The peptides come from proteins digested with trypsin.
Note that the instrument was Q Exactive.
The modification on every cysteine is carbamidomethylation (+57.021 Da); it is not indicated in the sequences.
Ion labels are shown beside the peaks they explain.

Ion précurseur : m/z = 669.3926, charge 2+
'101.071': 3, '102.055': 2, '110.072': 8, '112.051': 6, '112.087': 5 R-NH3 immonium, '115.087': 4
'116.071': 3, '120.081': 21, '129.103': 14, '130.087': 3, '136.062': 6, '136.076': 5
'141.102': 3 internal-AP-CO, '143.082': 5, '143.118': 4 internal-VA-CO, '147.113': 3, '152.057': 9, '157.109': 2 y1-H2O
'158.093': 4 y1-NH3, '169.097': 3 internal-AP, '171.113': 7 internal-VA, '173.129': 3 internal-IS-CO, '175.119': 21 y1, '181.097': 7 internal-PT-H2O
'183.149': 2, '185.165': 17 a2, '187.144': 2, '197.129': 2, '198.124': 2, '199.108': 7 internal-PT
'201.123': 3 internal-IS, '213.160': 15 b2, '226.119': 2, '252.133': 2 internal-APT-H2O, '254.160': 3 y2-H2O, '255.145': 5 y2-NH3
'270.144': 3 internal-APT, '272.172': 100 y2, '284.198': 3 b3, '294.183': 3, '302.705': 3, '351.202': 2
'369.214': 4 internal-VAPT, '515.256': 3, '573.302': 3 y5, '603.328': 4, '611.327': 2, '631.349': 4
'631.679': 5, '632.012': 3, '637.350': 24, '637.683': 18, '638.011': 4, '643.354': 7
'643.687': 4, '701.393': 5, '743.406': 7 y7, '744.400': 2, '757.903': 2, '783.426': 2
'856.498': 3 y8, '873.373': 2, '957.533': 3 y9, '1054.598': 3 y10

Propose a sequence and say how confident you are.
LVAPTIGISVDPR
ID confidence: 99%

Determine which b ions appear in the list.
b2 and b3.